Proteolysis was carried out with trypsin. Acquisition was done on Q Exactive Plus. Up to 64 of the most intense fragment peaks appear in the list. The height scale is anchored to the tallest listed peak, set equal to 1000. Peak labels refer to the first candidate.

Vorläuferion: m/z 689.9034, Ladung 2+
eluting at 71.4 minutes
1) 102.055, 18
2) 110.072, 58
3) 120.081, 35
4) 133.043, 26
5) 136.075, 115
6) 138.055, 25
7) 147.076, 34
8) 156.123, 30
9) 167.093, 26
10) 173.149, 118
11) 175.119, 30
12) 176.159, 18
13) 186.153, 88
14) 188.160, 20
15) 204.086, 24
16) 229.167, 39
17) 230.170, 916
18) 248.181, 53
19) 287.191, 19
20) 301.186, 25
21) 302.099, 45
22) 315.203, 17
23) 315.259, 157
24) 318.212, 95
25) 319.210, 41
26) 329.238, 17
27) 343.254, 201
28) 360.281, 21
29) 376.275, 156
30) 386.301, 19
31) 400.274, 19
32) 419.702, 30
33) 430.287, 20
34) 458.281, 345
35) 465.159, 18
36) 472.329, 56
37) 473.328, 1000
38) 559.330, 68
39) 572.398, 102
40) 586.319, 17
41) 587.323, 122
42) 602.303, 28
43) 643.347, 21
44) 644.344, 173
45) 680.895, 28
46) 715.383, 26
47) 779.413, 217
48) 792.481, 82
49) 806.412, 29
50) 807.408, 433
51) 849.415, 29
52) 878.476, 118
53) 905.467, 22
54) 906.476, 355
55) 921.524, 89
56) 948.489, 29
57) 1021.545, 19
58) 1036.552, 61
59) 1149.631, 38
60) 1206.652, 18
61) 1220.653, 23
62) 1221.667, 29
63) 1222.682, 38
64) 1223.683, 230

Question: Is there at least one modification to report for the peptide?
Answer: Yes, the peptide carries a TMT 6/10/11-plex tag on the N-terminus and a TMT 6/10/11-plex tag on K8.

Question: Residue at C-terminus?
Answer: Lysine (K).

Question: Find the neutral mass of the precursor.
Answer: The value is 1377.792 Da, the product of (m/z − 1.00728) and 2.

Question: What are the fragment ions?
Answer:
376.28 y(1)
473.33 y(2)
572.40 y(3)
792.48 y(5)
921.52 y(6)
1036.55 y(7)
343.25 b(1)
458.28 b(2)
587.32 b(3)
644.34 b(4)
807.41 b(5)
906.48 b(6)
315.26 a(1)
430.29 a(2)
559.33 a(3)
779.41 a(5)
878.48 a(6)
680.90 precursor-H2O^2+
302.10 int DEG
465.16 int DEGY
102.06 imm E
136.08 imm Y
230.17 whole tag

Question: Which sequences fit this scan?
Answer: (tmt)-LDEGYVPK(tmt), near certain, 99%

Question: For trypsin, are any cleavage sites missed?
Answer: None present.

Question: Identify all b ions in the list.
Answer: b1, b2, b3, b4, b5 and b6.